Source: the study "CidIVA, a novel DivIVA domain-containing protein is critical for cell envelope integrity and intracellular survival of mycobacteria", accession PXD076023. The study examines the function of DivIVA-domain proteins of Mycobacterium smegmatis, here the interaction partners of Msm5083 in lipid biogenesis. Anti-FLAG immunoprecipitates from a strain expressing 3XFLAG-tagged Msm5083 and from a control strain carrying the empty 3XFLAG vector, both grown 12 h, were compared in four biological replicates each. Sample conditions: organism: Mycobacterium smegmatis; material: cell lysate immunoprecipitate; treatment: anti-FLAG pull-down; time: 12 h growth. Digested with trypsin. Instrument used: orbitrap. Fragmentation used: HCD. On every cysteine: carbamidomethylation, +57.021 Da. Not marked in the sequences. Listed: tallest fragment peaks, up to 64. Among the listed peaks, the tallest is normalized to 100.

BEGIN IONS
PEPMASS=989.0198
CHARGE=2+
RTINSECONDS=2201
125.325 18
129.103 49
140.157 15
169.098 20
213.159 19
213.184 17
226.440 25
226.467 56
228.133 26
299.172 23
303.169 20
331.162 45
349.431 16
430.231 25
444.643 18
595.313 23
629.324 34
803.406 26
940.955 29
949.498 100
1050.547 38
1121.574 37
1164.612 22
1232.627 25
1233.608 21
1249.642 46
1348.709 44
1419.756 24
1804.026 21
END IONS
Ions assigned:
y5	595.313
y9	949.498
y10	1050.547
y11	1121.574
y12	1249.642
y13	1348.709
y14	1419.756
b4	331.162
b5	430.231
b7	629.324
y1-18	129.103
y12-17	1232.627
b13-18	1164.612
a4	303.169
internal-VQ	228.133
internal-VQA	299.172
Putative IDs:
#1 SSGVVQAVQATPGSIGYVEK (probable)
Mods: none; Precursor error: +1.8 ppm; Bond coverage: 9 of 19; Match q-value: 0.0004; Observed mass: 1976.025 Da; Order not fixed by the main ion series: S1-V4, P12-I15, G16-K20